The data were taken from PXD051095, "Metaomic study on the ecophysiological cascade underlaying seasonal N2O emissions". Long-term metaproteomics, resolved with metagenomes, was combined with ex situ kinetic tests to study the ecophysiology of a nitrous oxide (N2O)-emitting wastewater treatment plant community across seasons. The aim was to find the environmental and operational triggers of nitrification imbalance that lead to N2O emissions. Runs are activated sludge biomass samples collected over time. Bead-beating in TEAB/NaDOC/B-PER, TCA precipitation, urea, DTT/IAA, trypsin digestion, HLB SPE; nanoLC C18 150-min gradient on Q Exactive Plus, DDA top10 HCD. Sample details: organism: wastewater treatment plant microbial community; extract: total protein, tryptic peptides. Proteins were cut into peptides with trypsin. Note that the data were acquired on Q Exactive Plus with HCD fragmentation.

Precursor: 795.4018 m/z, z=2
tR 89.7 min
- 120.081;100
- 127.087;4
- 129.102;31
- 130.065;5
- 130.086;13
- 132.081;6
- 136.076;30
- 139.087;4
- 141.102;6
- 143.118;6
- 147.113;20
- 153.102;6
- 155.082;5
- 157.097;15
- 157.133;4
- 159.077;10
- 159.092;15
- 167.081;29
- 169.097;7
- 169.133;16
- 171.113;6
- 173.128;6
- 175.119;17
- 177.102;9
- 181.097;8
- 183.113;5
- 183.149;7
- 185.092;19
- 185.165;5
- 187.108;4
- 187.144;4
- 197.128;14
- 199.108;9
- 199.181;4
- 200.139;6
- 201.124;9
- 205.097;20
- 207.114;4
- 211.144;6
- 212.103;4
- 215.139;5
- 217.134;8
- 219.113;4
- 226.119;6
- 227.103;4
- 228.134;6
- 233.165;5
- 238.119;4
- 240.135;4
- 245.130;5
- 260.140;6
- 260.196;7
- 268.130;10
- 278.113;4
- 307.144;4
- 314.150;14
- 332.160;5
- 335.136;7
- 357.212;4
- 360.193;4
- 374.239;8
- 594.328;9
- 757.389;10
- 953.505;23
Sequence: FGTPSFPVYGYNLK
Probability: 0.99
Mods: none | Precursor error: -2.2 ppm | Bond coverage: 7 of 13 | Protein match: Acetyl-coenzyme A synthetase (acs, A0A080M3L4) | Protein positions: 347-360 | Observed mass: 1588.789 Da
Fragment annotation:
mz,ion
120.081,Imm-F
129.102,y1-18
130.086,y1-17
136.076,Imm-Y
147.113,y1
177.102,a2
205.097,b2
260.196,y2
314.150,int. PSF-18
332.160,int. PSF
335.136,int. GYN
357.212,y3-17
360.193,int. PVY
374.239,y3
594.328,y5
757.389,y6
953.505,y8